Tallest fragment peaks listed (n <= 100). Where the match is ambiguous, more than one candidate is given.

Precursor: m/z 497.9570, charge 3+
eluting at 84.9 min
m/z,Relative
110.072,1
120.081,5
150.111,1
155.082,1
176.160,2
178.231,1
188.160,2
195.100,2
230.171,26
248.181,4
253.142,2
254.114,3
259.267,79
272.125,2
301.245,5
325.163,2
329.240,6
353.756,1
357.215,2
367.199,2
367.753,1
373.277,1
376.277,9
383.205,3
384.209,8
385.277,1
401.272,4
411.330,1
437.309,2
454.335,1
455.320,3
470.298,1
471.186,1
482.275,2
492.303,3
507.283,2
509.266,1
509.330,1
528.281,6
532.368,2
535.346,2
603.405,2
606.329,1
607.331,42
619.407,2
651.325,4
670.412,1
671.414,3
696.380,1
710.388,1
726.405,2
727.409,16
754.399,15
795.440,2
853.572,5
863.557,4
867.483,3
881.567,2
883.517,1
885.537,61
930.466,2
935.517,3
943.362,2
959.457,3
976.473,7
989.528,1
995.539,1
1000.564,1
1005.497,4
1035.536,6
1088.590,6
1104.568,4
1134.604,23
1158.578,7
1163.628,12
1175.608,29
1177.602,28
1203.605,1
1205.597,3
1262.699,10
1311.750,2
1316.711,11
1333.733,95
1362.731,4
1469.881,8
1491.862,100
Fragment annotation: none
Peptide matches: unassigned
Neutral mass: 1490.849 Da

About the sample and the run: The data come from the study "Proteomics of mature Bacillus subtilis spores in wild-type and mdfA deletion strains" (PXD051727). Biological source: Bacillus subtilis PY79. Sample details: strain: PY79; material: mature spores; extract: high pH reversed-phase peptide fraction; fraction: 7. Digestion was done with trypsin. Analysis was carried out on Orbitrap Fusion.